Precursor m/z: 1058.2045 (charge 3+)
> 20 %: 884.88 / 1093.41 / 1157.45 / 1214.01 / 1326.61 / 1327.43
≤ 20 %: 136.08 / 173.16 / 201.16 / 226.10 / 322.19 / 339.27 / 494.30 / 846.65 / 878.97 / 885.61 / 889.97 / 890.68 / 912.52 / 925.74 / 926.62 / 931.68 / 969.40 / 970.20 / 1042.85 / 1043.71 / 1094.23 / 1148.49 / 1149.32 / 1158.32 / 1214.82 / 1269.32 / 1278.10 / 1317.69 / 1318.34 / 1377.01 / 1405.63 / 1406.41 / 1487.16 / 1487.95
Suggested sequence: SIYGTPQIQTFSASSAGTQAYIRPLGQSSR
Conf.: 90%
Alternatives: -
Monoisotopic mass: 3171.5949 Da
Intensity explained: 64%
Source protein: Alveolin domain containing intermediate filament IMC15 (ALV5, A0A125YIK3)
Species: Toxoplasma gondii
Neutral mass: 3171.592 Da
Residues whose order the peaks leave open: S1-I2, S15-R30
Peak assignments: 846.65 -> y16²⁺, 889.97 -> y17²⁺ +S, 925.74 -> y18²⁺ +A, 969.40 -> y19²⁺ +S, 1042.85 -> y20²⁺ +F, 1093.41 -> y21²⁺ +T, 1157.45 -> y22²⁺ +Q, 1214.01 -> y23²⁺ +I, 1278.10 -> y24²⁺ +Q, 1326.61 -> y25²⁺ +P, 884.88 -> y25³⁺, 1377.01 -> y26²⁺ +T, 1405.63 -> y27²⁺ +G, 1487.16 -> y28²⁺ +Y, 201.16 -> b2 +SI, 173.16 -> a2, 494.30 -> a5, 136.08 -> Y immonium

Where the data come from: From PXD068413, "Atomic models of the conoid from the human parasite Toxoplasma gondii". The analysed material came from Toxoplasma gondii. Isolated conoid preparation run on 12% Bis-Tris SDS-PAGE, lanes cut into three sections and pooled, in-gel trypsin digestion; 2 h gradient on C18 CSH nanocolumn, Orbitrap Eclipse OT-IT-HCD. For digestion, trypsin was used. The data come from Orbitrap Eclipse. Expect fragment mass errors of up to 0.5 m/z.